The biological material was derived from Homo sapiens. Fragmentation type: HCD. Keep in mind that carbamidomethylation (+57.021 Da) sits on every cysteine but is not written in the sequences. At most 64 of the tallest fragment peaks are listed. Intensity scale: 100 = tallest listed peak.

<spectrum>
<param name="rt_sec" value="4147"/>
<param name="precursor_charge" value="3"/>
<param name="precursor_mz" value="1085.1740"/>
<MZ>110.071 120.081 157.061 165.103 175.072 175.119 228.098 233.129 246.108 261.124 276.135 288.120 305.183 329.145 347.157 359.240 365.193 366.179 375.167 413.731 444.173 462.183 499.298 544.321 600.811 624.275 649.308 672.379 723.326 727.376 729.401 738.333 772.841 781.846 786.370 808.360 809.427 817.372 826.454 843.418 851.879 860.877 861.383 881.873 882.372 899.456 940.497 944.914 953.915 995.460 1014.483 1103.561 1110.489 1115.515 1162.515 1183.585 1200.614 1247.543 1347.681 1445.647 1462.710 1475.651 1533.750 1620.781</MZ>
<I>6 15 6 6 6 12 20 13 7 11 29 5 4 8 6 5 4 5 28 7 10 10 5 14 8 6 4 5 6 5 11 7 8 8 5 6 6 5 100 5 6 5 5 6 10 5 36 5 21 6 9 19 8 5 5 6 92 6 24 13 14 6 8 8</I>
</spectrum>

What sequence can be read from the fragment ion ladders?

The precursor at m/z 1085.1740, charge 3+, has a neutral mass of 3252.500 Da.

Starting from water plus a proton (19.018), the y series reads from the C-terminus:
y1 175.119: +156.101 = R
y3 359.240: +184.121 = a gap (could be A + L/I, in either order)
y5 544.321: +185.081 = a gap (could be A + N, or G + Q, in either order)
y6 672.379: +128.058 = Q
y7 729.401: +57.022 = G
y8 826.454: +97.053 = P
y9 940.497: +114.043 = N
y10 1103.561: +163.064 = Y
y11 1200.614: +97.053 = P
y12 1347.681: +147.067 = F
y13 1462.710: +115.029 = D
y14 1533.750: +71.040 = A
y15 1620.781: +87.031 = S
Taking the last y ion from MH+ leaves 1632.73 = a stretch of undetermined residues

b series from the N-terminal end, starting value H+ (1.007):
b2 175.072: +174.065 = perhaps S + S
b3 246.108: +71.036 = A
b4 347.157: +101.049 = T
b5 462.183: +115.026 = D
b? 882.372: +420.189 = a stretch of undetermined residues
b? 995.460: +113.088 = L/I
b? 1110.489: +115.029 = D
b? 1247.543: +137.054 = H
b? 1475.651: +228.108 = a gap (could be D + L/I, or E + V, or M + P, in either order)

From b 1475.651, y 1620.781 and the neutral mass: 158.08 = a gap (could be A + S, or G + T, in either order)

Together the steps give [gap 174.065]ATD[gap 420.189]LDH[gap 228.108][gap 158.08]SADFPYNPGQ[gap 185.081][gap 184.121]R, with each open stretch written as its mass. L is written for L/I.

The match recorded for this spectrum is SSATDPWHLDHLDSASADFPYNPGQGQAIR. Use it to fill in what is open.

Gap 174.065 -> SS (174.064)
Gap 420.189 -> PWH (420.191)
Gap 228.108 -> LD (228.111)
Gap 158.08 -> SA (158.069)
Gap 185.081 -> GQ (185.080)
Gap 184.121 -> AI (184.121)
Peptide mass: 3252.486 Da (calculated).

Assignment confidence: 99%
Annotation:
| m/z | ion |
|---|---|
| 110.071 | immonium H |
| 120.081 | immonium F |
| 157.061 | b2-H2O |
| 175.072 | b2 |
| 175.119 | y1 |
| 228.098 | b3-H2O |
| 233.129 | int PY-CO |
| 246.108 | b3 |
| 261.124 | int PY |
| 288.120 | int ATD |
| 329.145 | b4-H2O |
| 347.157 | b4 |
| 359.240 | y3 |
| 366.179 | int HLD |
| 375.167 | int PYN |
| 413.731 | y8++ |
| 444.173 | b5-H2O |
| 462.183 | b5 |
| 544.321 | y5 |
| 600.811 | y11++ |
| 624.275 | b11++ |
| 649.308 | int PWHLD |
| 672.379 | y6 |
| 729.401 | y7 |
| 738.333 | b13++ |
| 772.841 | b14-H2O++ |
| 781.846 | b14++ |
| 786.370 | int PWHLDH |
| 808.360 | b15-H2O++ |
| 809.427 | y8-NH3 |
| 817.372 | b15++ |
| 826.454 | y8 |
| 851.879 | b16-H2O++ |
| 860.877 | b16++ |
| 861.383 | b16++ iso1 |
| 882.372 | b8 |
| 940.497 | y9 |
| 944.914 | b18-H2O++ |
| 953.915 | b18++ |
| 995.460 | b9 |
| 1103.561 | y10 |
| 1110.489 | b10 |
| 1183.585 | y11-NH3 |
| 1200.614 | y11 |
| 1247.543 | b11 |
| 1347.681 | y12 |
| 1462.710 | y13 |
| 1475.651 | b13 |
| 1533.750 | y14 |
| 1620.781 | y15 |